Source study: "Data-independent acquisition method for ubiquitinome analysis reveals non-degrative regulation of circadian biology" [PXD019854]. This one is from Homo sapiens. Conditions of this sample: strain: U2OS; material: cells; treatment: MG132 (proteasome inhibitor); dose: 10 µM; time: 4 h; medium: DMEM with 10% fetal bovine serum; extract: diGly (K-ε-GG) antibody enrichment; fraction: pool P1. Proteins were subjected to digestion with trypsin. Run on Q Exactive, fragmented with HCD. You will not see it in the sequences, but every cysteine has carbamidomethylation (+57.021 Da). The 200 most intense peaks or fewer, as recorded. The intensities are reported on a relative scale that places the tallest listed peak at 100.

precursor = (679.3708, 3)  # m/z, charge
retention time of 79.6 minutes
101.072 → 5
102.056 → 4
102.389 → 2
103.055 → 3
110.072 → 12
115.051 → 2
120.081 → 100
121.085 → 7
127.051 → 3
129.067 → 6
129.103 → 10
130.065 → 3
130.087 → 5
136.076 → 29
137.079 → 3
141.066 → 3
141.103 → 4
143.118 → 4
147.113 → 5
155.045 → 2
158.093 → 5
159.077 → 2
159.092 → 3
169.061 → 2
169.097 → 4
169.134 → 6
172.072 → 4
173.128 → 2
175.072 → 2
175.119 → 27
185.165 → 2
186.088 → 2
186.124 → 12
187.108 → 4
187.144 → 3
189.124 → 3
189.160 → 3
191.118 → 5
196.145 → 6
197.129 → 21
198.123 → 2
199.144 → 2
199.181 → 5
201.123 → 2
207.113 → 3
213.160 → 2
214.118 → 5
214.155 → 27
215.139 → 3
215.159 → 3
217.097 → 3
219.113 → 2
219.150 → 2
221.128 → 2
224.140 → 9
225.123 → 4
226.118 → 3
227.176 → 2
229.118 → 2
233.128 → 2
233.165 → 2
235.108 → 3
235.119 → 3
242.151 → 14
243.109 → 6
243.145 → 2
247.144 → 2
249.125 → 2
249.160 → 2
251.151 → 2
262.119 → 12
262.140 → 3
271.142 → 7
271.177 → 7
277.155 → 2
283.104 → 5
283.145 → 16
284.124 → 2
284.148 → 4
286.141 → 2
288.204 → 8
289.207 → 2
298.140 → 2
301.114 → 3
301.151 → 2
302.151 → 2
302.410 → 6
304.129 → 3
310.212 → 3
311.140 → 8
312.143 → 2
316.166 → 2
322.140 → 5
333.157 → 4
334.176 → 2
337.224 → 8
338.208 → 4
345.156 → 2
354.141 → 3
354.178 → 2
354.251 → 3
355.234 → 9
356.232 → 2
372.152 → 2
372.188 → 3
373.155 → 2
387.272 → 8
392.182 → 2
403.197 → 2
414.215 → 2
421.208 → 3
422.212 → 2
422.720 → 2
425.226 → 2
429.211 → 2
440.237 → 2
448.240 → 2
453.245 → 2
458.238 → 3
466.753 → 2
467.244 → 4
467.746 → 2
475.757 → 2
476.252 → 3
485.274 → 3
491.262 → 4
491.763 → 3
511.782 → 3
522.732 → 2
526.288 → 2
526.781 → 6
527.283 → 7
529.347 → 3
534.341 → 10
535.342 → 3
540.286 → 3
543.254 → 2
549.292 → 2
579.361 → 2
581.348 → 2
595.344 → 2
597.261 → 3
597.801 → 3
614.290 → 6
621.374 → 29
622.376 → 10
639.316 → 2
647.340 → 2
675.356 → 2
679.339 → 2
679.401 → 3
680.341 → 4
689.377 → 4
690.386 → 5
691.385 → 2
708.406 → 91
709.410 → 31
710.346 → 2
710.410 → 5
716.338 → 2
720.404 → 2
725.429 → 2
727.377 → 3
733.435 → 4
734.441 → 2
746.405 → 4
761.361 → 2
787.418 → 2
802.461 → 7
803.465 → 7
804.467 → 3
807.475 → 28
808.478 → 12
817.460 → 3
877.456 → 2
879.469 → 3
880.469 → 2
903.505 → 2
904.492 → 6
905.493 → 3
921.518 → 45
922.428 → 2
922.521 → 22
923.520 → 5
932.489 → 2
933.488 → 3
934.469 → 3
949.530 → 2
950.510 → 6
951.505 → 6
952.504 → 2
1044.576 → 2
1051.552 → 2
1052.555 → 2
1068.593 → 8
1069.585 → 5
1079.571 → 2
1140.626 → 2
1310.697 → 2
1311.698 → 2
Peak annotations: 175.119: y1, 288.204: y2, 387.272: y3, 534.341: y4, 621.374: y5, 708.406: y6, 807.475: y7, 921.518: y8, 1068.593: y9, 1310.697: y12, 242.151: b2, 355.234: b3, 158.093: y1-NH3, 271.177: y2-NH3, 903.505: y8-H2O, 904.492: y8-NH3, 1051.552: y9-NH3, 526.288: y9-NH3 2+, 647.340: y12-NH3 2+, 224.140: b2-H2O, 225.123: b2-NH3, 337.224: b3-H2O, 338.208: b3-NH3, 579.361: b4-H2O, 879.469: b7-H2O, 440.237: b7-H2O 2+, 950.510: b8-H2O, 475.757: b8-H2O 2+, 476.252: b8-NH3 2+, 549.292: b9-H2O 2+, 101.072: a1, 214.155: a2, 169.097: VS-H2O internal, 172.072: GN internal, 175.072: SS internal, 185.165: VL-CO internal, 186.088: NA internal, 186.124: NV-CO internal, 187.108: VS internal, 191.118: AF-CO internal, 199.181: LL-CO internal, 207.113: SF-CO internal, 213.160: VL internal, 214.118: NV internal, 217.097: SF-H2O internal, 219.113: AF internal, 219.150: FV-CO internal, 227.176: LL internal, 235.108: SF internal, 243.109: GNA internal, 247.144: FV internal, 262.119: FN internal, 283.104: EGN-H2O internal, 301.114: EGN internal, 301.151: NVS internal, 304.129: SSF-H2O internal, 316.166: SFV-H2O internal, 322.140: SSF internal, 333.157: NAF internal, 334.176: SFV internal, 354.178: K(+114.04)E-H2O internal, 356.232: LK(+114.04) internal, 372.152: EGNA internal, 372.188: K(+114.04)E internal, 421.208: VSSF internal, 429.211: K(+114.04)EG internal, 485.274: LK(+114.04)E internal, 543.254: K(+114.04)EGN internal, 102.056: imm. E, 120.081: imm. F, 121.085: imm. F iso1, 215.159: a2 iso1, 289.207: y2 iso1, 422.212: VSSF internal iso1, 535.342: y4 iso1, 622.376: y5 iso1, 709.410: y6 iso1, 710.410: y6 iso2, 808.478: y7 iso1, 880.469: b7-H2O iso1, 905.493: y8-NH3 iso1, 922.521: y8 iso1, 923.520: y8 iso2, 1052.555: y9-NH3 iso1, 1311.698: y12 iso1
Best candidate: QLLK(+114.04)EGNAFNVSSFVLR
Estimated confidence: 0.99
Next best: nothing close
PTMs: a diglycine remnant of ubiquitin on K4 | Formula: C91H146N26O27 | Theoretical neutral mass: 2035.0851 Da | Intensity explained: 64% | Bonds covered: 12 of 16 | Source protein: Protein ABHD8 (ABHD8, Q96I13) | Protein positions: 323-339